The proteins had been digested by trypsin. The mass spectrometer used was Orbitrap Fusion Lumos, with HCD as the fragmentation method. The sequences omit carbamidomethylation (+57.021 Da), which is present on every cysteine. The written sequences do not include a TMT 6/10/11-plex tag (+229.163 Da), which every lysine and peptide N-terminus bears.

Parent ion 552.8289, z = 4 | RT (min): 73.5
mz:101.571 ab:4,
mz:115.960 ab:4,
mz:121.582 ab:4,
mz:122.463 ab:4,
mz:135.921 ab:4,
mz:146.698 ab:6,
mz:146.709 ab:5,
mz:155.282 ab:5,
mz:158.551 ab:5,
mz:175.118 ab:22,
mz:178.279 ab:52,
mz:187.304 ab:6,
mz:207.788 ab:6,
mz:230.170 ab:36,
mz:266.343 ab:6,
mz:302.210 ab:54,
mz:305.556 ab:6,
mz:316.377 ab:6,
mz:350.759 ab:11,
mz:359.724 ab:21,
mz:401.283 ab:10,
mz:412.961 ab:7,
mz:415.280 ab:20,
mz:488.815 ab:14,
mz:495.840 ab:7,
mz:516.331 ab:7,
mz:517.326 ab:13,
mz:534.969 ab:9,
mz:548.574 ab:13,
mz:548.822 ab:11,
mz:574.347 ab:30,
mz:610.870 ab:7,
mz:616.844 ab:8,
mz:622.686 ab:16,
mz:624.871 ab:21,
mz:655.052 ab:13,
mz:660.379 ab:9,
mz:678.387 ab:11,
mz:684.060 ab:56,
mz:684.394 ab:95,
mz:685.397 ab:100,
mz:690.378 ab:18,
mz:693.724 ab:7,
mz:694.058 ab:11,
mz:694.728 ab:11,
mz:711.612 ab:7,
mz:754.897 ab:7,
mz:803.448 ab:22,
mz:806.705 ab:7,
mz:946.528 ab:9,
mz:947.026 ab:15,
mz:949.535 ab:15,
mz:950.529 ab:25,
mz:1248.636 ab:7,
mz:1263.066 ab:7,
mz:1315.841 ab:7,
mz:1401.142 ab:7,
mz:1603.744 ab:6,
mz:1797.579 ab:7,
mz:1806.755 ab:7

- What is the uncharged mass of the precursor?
  2207.286 Da [(m/z − 1.00728) × 4].

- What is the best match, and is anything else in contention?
  LKEFGNTLEDKAR (confident)

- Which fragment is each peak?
  - y1, 175.118
- intact tag, 230.170
- y3(2+), 302.210
- b2(2+), 350.759
- y4(2+), 359.724
- b3(2+), 415.280
- b4(2+), 488.815
- b5(2+), 517.326
- p-NH3(4+), 548.574
- p-NH3(4+) iso1, 548.822
- b6(2+), 574.347
- y9(2+), 616.844
- y12(3+), 622.686
- b7(2+), 624.871
- b11(3+), 655.052
- y10(2+), 690.378
- y11(2+), 754.897
- b10(2+), 803.448